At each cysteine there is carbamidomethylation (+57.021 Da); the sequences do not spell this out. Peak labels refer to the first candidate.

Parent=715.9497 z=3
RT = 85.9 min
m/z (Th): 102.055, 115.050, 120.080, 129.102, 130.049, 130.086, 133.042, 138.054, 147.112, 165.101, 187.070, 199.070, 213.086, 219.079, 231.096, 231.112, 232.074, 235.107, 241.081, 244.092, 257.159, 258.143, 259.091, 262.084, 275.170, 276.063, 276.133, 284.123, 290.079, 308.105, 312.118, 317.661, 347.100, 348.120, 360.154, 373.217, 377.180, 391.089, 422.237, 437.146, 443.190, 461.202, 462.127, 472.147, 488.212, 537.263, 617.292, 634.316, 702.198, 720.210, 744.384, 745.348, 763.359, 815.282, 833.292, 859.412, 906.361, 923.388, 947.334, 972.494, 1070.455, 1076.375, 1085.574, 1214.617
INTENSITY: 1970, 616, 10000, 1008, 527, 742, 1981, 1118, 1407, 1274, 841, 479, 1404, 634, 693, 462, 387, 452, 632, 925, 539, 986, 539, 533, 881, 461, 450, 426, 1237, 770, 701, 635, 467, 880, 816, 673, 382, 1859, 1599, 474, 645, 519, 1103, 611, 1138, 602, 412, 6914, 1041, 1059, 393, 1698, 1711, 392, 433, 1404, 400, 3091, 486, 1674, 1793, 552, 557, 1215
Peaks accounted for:
147.112	y1
275.170	y2
422.237	y3
537.263	y4
634.316	y5
317.661	y5++
763.359	y6
923.388	y7
1070.455	y8
259.091	b2
720.210	b6
833.292	b7
947.334	b9
1076.375	b10
129.102	y1-H2O
130.086	y1-NH3
257.159	y2-H2O
258.143	y2-NH3
617.292	y5-NH3
745.348	y6-H2O
906.361	y7-NH3
241.081	b2-H2O
312.118	b3-H2O
472.147	b4-H2O
702.198	b6-H2O
815.282	b7-H2O
102.055	a1
231.096	a2
115.050	int(GG)
187.070	int(GE)
213.086	int(PD)
232.074	int(AC)
244.092	int(GGE)
262.084	int(CE-CO)
276.063	int(CD)
276.133	int(FQ)
290.079	int(CE)
308.105	int(FC)
347.100	int(ACD)
360.154	int(PDF)
391.089	int(CDD)
437.146	int(EFC)
462.127	int(ACDD)
488.212	int(PDFQ)
120.080	Imm-F
133.042	Imm-C(cam)
First choice: EEACDDLGGEFCEPDFQK, 0.99
Elemental formula: C89H128N22O36S2; Calculated mass: 2144.8303 Da; Bond coverage: 12 of 17; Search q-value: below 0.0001

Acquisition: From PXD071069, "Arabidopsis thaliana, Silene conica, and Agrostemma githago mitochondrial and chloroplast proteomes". Percoll-gradient chloroplasts from rosette leaves; lysis with PreOmics iST buffer, S-trap trypsin digestion; nanoLC (EASY-nLC 1200, Aurora 25 cm C18, 160 min gradient) on Q Exactive HF, positive ESI, data-dependent top-12 MS/MS; label-free quantification. Sample conditions: organism: Arabidopsis thaliana; strain: Col-0; material: purified chloroplasts from rosette leaves; time: about 9 weeks after sowing; medium: potting mix, short day (10 h light); extract: PreOmics iST lysis, S-trap tryptic digest. The protein sample was treated with trypsin for digestion. These are HCD spectra acquired on Q Exactive HF.